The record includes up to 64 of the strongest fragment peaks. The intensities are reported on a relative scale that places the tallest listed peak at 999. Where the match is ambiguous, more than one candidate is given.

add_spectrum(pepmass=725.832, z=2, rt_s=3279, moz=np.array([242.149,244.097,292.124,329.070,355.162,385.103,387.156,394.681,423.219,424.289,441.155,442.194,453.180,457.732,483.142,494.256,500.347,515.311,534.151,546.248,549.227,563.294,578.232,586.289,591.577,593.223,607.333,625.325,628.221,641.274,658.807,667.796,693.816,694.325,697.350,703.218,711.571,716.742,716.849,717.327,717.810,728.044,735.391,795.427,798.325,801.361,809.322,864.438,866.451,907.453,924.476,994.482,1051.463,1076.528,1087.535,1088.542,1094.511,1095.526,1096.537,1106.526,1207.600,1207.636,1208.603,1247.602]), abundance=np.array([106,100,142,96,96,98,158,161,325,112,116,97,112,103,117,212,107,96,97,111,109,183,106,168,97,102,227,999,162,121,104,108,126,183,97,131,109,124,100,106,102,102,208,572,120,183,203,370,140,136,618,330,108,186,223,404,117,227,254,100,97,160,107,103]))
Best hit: TDM[+15.9949]YEGLPFFSK, probability 0.90
Modifications: oxidation on M3
Formula: C67H95N13O21S
Calculated mass: 1449.6486 Da
Intensity explained: 26%
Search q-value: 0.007
Peak labels:
625.33,y5
795.43,y7
924.48,y8
1087.54,y9
607.33,y5-H2O
907.45,y8-NH3
717.33,precursor-NH3 2+

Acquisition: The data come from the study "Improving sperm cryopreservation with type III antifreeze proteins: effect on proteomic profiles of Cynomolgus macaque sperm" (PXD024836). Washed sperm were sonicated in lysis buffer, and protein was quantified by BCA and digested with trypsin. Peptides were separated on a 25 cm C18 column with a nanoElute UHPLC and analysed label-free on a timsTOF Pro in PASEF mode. Sample conditions: organism: Macaca fascicularis; material: sperm. Proteins were cut into peptides with trypsin. Analysis was carried out on timsTOF Pro.